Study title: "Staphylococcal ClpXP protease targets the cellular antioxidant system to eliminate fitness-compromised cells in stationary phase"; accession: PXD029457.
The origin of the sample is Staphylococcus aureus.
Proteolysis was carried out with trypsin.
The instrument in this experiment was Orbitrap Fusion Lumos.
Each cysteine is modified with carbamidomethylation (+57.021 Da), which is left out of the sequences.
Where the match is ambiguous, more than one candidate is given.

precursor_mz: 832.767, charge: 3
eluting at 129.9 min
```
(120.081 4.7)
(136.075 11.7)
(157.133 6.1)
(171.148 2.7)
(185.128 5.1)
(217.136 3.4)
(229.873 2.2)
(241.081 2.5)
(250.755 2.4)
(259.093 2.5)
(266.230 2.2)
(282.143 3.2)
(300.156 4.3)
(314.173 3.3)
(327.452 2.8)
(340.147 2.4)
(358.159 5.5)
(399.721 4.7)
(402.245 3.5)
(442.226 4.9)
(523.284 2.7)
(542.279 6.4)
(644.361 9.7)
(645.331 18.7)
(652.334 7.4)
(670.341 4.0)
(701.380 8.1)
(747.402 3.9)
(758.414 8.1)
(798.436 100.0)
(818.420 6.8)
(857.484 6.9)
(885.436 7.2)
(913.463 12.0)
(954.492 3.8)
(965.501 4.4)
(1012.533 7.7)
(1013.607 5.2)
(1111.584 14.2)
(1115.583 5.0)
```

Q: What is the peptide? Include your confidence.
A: ALEEVIYFASYVVVDPGPTGLEK (99%)

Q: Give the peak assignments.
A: 120.081 is imm. F | 136.075 is imm. Y | 157.133 is a2 | 185.128 is b2 | 241.081 is int. EE-18 | 259.093 is int. EE | 282.143 is int. GLE-18 | 300.156 is int. GLE | 314.173 is b3 | 340.147 is int. EEV-18 | 358.159 is int. EEV | 399.721 is y8^2 | 523.284 is int. PGPTGL | 542.279 is b5 | 644.361 is y6 | 701.380 is y7 | 798.436 is y8 | 818.420 is b7 | 913.463 is y9 | 965.501 is b8 | 1012.533 is y10 | 1111.584 is y11

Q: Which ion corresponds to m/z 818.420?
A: Ion b7 is the peak at m/z 818.420: the first 7 residues (ALEEVIY), charge 1+.

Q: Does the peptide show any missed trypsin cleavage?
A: The peptide contains none.

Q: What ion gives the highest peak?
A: m/z 798.436 is labelled y8, which refers to the last 8 residues (PGPTGLEK), charge 1+.

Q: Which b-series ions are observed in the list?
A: b2, b3, b5, b7 and b8.